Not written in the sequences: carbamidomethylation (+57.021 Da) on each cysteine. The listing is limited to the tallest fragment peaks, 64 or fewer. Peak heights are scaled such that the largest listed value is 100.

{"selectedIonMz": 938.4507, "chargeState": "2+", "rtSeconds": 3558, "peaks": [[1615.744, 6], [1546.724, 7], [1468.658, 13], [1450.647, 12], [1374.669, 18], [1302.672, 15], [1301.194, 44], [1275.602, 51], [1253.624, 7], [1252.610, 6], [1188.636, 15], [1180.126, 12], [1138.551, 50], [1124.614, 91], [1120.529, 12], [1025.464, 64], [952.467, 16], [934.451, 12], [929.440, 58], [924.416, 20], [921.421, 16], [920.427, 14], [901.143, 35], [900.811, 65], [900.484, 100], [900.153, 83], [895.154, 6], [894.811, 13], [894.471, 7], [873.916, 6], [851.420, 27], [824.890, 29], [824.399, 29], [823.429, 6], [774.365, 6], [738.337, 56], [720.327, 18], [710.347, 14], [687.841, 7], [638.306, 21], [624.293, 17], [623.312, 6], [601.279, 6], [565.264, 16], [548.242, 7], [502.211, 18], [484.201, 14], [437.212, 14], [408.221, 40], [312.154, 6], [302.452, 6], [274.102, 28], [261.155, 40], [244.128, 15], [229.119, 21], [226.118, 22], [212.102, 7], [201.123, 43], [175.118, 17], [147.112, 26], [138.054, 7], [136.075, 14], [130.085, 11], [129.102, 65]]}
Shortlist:
* EVTGDVHLTWNSEFNK, probability 99%
Theoretical neutral mass: 1874.8799 Da
Error: +3.7 ppm
From protein: Apolipophorins (100120378, A0A7M7G5E8)
Protein positions: 1814-1829
Taxon: Nasonia vitripennis
Order taken from the database: G4-D5, S12-E13
Fragment annotation:
y1-H2O	129.102
y1-NH3	130.085
y1	147.112
a2	201.123
b2	229.119
y2-NH3	244.128
y2	261.155
internal TGD	274.102
b3-H2O	312.154
y3	408.221
b5-H2O	484.201
b5	502.211
b6	601.279
y5	624.293
y10++	638.306
y11++	687.841
a7	710.347
b7-H2O	720.327
b7	738.337
a8	823.429
b8	851.420
y15++	873.916
y7	924.416
prec-H2O++	929.440
b9-H2O	934.451
b9	952.467
y8	1025.464
b10-H2O	1120.529
b10	1138.551
y10	1275.602
y11	1374.669
b13-H2O	1450.647
b13	1468.658
y13	1546.724
b14	1615.744

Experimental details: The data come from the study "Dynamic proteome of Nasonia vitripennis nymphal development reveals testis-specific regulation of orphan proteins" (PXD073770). The sample was taken from Nasonia vitripennis. Digestion protease: trypsin. The instrument used was Q Exactive HF.